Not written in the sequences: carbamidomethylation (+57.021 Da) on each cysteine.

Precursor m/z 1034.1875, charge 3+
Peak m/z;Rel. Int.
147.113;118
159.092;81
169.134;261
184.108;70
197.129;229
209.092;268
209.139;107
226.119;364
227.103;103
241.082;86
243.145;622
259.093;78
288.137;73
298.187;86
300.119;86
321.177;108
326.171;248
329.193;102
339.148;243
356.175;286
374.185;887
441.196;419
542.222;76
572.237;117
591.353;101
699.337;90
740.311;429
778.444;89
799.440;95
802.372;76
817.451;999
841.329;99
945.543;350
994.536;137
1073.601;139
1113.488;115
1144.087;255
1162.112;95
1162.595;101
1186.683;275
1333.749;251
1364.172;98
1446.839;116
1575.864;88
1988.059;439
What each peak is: y1 = 147.113 | Imm-W = 159.092 | int(PV-28) = 169.134 | int(PV) = 197.129 | int(PE-18) = 209.092 | b2-17 = 226.119 | int(PE) = 227.103 | b2 = 243.145 | int(DPS) = 300.119 | int(PVE) = 326.171 | b3-18 = 356.175 | b3 = 374.185 | int(PVED) = 441.196 | int(PEWE) = 542.222 | y5 = 591.353 | y7-18 = 799.440 | int(PEWELF) = 802.372 | y7 = 817.451 | y8 = 945.543 | y16(2+) = 994.536 | y9 = 1073.601 | b10 = 1113.488 | y19(2+) = 1144.087 | y10 = 1186.683 | y11 = 1333.749 | y23(2+) = 1364.172 | y12 = 1446.839 | y16 = 1988.059
ID: NKMPVEDPSDPEWELFLQKPEVTMLK
Certainty: almost certain, 99%
Modified residues: none
Molecular formula: C140H218N32O43S2
Mass error: +3.5 ppm
Cleavages seen: 12 of 25
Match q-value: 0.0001
Protein: Lipoxygenase (KK1_021865, A0A151TMH0)
Protein positions: 775-800

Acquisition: Organism(s): Cajanus cajan. Sample details: material: leaf. enzyme=trypsin. Analysis was carried out on Q Exactive HF.